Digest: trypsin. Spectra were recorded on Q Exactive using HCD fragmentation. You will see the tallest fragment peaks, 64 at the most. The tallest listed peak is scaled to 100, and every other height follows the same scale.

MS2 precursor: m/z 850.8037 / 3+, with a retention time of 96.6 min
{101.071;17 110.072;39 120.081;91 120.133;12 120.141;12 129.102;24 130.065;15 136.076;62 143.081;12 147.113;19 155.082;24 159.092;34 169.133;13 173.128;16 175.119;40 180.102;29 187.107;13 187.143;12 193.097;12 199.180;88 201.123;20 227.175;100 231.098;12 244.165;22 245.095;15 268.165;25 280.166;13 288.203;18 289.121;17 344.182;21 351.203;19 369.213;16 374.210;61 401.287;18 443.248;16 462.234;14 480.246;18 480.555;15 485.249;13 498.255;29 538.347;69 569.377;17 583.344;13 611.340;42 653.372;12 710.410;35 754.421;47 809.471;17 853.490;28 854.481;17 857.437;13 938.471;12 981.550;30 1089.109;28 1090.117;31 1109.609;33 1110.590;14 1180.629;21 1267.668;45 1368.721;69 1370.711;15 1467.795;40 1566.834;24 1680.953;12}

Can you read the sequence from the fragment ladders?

A precursor at m/z 850.8037 with charge 3+ means a neutral mass of 2549.389 Da.

y series | from C-terminus | start H2O + H+ (19.018):
y1 175.119: +156.101 = R
y2 288.203: +113.084 = L/I
y3 401.287: +113.084 = L/I
y4 538.347: +137.060 = H
y5 653.372: +115.025 = D
y6 754.421: +101.049 = T
y7 853.490: +99.069 = V
y8 981.550: +128.060 = Q
y9 1109.609: +128.059 = Q
y11 1267.668: +158.059 = possibly A + S, or G + T
y12 1368.721: +101.053 = T
y13 1467.795: +99.074 = V
Final y -> MH+: 1082.60 = residues left unassigned

b ions, from the N-terminus, starting at a proton (1.007):
b2 227.175: +226.168 = possibly L/I + L/I
b3 374.210: +147.035 = M(+15.99)

From b 374.210, y 1467.795 and the neutral mass: 709.40 = residues left unassigned

So far the sequence reads {226.168}M[Oxidation]{709.40}VT{158.059}QQVTDHLLR, with masses in place of the unread parts. Leu and Ile weigh the same, so both are written L.

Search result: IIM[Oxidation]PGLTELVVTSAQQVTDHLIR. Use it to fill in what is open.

II accounts for the 226.168 gap (calc. 226.168).
PGLTELV accounts for the 709.40 gap (calc. 709.401).
SA accounts for the 158.059 gap (calc. 158.069).
The peptide's calculated mass is 2549.389 Da.

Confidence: 0.99
Assignments: Q immonium (101.07), H immonium (110.07), PG internal (155.08), VT-CO internal (173.13), y1 (175.12), a2 (199.18), VT internal (201.12), b2 (227.18), TE internal (231.10), M[Oxidation]P internal (245.10), PGL internal (268.17), y2 (288.20), LTE internal (344.18), PGLT internal (369.21), b3 (374.21), y3 (401.29), TELV internal (443.25), PGLTE internal (498.26), y4 (538.35), PGLTEL internal (611.34), y5 (653.37), y6 (754.42), y7 (853.49), y8 (981.55), y20++ (1089.11), y9 (1109.61), y11 (1267.67), y12 (1368.72), y13 (1467.80)